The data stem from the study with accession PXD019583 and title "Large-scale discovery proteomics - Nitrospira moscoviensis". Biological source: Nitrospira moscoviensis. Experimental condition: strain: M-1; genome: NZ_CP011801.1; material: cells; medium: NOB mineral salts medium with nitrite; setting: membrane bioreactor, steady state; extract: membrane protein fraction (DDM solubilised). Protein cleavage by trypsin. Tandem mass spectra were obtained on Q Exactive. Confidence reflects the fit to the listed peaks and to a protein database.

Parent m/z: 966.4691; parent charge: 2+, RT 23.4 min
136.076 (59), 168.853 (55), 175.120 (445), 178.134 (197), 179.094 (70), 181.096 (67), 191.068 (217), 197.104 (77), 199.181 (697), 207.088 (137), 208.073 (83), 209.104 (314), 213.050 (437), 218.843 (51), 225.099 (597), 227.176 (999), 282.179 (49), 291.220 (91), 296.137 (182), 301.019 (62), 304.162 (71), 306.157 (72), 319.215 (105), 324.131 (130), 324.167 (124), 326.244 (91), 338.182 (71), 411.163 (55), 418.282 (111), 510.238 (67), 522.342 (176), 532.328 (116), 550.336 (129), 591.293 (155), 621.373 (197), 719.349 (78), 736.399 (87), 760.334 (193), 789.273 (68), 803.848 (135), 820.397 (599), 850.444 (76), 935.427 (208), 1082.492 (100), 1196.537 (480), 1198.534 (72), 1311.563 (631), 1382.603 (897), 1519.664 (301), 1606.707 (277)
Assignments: y1 +R 175.120 | y2 +E 304.162 | y4 +TW 591.293 | y5 +Q 719.349 | y6 +T 820.397 | y7 +D 935.427 | y8 +F 1082.492 | y9 +N 1196.537 | y10 +D 1311.563 | y11 +A 1382.603 | y12 +H 1519.664 | y12^2 760.334 | y13^2 +S 803.848 | b2 +IL 227.176 | b3 +V 326.244 | b5 +SH 550.336 | b6 +A 621.373 | b7 +D 736.399 | b8 +N 850.444 | b5-H2O 532.328 | a2 199.181 | a5 522.342 | internal SH-CO 197.104 | internal SH-H2O 207.088 | internal HA 209.104 | internal SH 225.099 | internal SHA 296.137 | internal VSH-H2O 306.157 | internal HAD 324.131 | internal VSH 324.167 | internal SHAD 411.163
Potential peptides:
1. ILVSHADNFDTQTWER (very high)
PTMs: none
Elemental formula: C85H126N24O28
Precursor error: +3.3 ppm
Share of listed intensity explained: 79%
Protein match: Aconitate hydratase A (acnA, A0A0K2G845)
Precursor neutral mass: 1930.924 Da
Order not fixed by the main ion series: T13-W14